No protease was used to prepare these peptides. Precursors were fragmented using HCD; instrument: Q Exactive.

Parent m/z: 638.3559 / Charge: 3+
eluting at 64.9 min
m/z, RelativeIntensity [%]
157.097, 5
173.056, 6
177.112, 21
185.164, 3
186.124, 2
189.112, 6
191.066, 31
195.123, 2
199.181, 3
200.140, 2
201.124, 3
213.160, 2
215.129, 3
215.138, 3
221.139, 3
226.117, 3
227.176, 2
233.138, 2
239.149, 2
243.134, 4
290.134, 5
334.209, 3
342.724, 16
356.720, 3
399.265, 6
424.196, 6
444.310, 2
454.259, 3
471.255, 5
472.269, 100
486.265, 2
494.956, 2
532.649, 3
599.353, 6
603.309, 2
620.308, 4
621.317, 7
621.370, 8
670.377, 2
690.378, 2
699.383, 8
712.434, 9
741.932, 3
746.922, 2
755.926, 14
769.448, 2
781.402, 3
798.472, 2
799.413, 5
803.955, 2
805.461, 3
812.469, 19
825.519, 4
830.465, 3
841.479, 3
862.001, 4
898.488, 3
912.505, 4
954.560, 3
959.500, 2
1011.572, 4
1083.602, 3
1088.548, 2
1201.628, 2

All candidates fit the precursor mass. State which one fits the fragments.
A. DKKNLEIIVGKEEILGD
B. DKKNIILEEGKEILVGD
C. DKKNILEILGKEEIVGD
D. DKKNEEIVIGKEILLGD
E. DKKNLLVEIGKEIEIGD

B

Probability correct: 0.99
Annotated peaks:
  191.066 y2
  290.134 y3
  830.465 y8
  959.500 y9
  1088.548 y10
  1201.628 y11
  486.265 b4
  599.353 b5
  712.434 b6
  356.720 b6^2
  825.519 b7
  954.560 b8
  1083.602 b9
  699.383 b12^2
  755.926 b13^2
  812.469 b14^2
  862.001 b15^2
  173.056 y2-H2O
  471.255 y9-H2O^2
  226.117 b2-H2O
  690.378 b12-H2O^2
  746.922 b13-H2O^2
  803.955 b14-NH3^2